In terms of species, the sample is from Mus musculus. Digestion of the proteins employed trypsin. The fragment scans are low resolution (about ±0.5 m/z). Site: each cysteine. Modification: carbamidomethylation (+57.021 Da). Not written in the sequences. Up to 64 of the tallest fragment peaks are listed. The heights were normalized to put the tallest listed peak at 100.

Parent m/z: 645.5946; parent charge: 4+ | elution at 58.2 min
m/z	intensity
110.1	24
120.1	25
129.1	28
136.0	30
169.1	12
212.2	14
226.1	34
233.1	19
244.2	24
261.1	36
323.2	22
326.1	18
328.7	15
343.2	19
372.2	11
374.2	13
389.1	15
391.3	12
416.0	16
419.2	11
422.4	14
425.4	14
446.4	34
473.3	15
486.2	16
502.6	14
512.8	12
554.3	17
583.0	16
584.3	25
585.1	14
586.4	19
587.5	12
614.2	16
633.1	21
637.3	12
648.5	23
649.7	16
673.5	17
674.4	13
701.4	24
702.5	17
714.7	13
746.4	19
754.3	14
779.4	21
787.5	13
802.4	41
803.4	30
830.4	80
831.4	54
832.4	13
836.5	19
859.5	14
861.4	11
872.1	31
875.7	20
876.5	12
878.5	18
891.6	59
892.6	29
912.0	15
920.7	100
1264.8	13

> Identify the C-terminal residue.
That is lysine (K).

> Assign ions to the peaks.
y2 +PK 244.2, y3 +K 372.2, y4 +T 473.3, y5 +I 586.4, y8 +PAH 891.6, y8++ 446.4, y11 +PYI 1264.8, y11++ 633.1, y12++ +Y 714.7, y15++ +PPQ 875.7, b2 +WR 343.2, b4 +PN 554.3, b5 +F 701.4, b6 +E 830.4, b6++ 416.0, b8++ +PP 512.8, y2-H2O 226.1, a6 802.4, y10++ or y15+++ 584.3, b12-H2O++ or b19+++ 779.4, immonium H 110.1, immonium F 120.1, immonium Y 136.0, b6 iso1 831.4, y8 iso1 892.6

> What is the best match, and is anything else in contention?
WRPNFEPPQYPYIPAHITKPK
Confidence: confident
Competing matches: n/a

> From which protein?
Cleavage and polyadenylation specificity factor subunit 5 (Nudt21, Q9CQF3), residues 149 to 169.

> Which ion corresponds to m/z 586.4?
The peak at m/z 586.4 belongs to y5, i.e. the last 5 residues (ITKPK), charge 1+.

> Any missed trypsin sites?
No missed cleavages.